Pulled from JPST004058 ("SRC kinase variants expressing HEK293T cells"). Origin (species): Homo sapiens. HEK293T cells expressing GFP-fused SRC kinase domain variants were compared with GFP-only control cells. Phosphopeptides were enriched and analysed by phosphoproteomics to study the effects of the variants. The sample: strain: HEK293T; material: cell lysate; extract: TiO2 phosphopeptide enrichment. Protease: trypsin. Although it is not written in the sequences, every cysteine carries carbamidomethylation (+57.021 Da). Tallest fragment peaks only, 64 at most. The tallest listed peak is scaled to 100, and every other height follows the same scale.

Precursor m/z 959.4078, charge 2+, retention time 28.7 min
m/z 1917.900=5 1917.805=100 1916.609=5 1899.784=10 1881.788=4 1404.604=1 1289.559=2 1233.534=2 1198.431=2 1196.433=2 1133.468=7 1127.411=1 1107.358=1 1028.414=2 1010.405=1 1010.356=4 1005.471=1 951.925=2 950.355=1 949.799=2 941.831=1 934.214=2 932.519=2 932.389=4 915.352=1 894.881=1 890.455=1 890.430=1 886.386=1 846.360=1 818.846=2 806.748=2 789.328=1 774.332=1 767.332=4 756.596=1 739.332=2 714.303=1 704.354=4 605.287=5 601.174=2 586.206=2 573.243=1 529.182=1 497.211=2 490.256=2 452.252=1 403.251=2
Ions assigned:
y4	490.256
y5 +D	605.287
y6 +V	704.354
y7 +W	890.430
y8 +Y[Phospho]	1133.468
y10 +GV	1289.559
y14^2	774.332
y16^2 +GS	846.360
y17^2 +P	894.881
y17-NH3^2	886.386
b10-H2O	767.332
b11-H2O	1010.356
b12-H2O	1196.433
parent	1917.805
Suggested sequence: EPGSGSGGGVY[Phospho]WVDSQQK
Certainty: 0.99
PTMs: phosphorylation on Y11
Calculated mass: 1916.7942 Da
Precursor error: +3.6 ppm
Bonds covered: 9 of 17
From protein: Exosome complex component RRP40 (EXOSC3, Q9NQT5)
Protein positions: 90-107
Precursor neutral mass: 1916.801 Da
Residues whose order the peaks leave open: G3-S4, G5-G8, G9-V10, S15-K18